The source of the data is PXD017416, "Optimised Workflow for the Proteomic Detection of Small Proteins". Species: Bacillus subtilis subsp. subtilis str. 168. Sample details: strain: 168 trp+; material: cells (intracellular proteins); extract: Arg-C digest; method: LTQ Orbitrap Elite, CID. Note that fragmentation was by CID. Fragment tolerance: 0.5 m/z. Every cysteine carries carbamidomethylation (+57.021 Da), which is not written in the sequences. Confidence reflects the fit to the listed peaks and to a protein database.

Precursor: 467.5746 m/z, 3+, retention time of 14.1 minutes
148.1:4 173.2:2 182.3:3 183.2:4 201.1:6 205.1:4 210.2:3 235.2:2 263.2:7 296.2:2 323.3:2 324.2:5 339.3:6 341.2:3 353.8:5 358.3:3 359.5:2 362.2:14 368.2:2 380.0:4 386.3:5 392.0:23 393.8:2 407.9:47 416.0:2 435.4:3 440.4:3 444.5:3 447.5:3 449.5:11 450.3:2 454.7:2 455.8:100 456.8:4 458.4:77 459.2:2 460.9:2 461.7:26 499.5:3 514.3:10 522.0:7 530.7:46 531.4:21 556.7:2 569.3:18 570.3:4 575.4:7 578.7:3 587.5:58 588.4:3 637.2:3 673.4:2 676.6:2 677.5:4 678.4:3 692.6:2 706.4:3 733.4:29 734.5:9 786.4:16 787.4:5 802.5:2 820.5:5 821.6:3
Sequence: QVIMDHYKNPR, probability 0.99
Modified residues: none
Calculated mass: 1399.7031 Da
Bond coverage: 6 of 10
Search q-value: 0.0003
Protein: Zinc-dependent sulfurtransferase SufU (sufU, O32163)
Residues: 13-23
Protein's organism: Bacillus subtilis
Observed mass: 1399.702 Da
Order taken from the database: Q1-V2, M4-D5, N9-R11
Interpreted peaks: [(210.2, "b2-H2O"), (341.2, "b3"), (386.3, "y3"), (392.0, "y9³⁺"), (407.9, "y6²⁺"), (461.7, "prec-H2O³⁺"), (514.3, "y4"), (530.7, "y8²⁺"), (569.3, "b5-H2O"), (587.5, "y9²⁺"), (677.5, "y5")]